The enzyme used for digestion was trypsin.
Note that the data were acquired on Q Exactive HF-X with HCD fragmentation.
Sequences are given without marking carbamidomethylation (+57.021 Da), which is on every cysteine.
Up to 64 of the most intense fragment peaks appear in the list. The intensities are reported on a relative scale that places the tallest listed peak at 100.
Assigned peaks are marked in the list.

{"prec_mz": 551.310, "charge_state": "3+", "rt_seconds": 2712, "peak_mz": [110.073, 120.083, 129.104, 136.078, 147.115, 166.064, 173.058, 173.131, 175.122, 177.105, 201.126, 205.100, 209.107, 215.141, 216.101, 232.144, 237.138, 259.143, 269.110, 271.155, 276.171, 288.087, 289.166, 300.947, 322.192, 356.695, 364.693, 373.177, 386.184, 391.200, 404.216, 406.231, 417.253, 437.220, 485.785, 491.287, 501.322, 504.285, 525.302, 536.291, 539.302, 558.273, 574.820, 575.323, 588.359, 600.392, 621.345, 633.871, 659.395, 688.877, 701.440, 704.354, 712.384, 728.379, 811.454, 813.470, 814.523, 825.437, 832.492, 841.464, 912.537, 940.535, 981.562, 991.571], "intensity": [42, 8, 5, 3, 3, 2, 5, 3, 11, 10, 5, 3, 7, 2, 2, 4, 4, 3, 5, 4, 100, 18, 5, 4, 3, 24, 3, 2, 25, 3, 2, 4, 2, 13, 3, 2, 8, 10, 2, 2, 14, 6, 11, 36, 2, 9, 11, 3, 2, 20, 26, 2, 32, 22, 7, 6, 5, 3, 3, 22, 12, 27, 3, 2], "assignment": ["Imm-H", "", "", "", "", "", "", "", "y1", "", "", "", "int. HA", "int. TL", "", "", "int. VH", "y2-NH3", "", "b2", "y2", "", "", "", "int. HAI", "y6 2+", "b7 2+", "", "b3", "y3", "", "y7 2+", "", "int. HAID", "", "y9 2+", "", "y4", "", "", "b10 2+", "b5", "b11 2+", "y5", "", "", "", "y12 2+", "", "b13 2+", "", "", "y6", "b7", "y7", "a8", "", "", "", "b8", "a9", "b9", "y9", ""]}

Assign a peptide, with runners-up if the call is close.
RNN[Deamidated]ATLGLVHAIDTR
Posterior probability: 95%
Runners-up: RN[Deamidated]NATLGLVHAIDTR [5%]
The fragments leave the site open.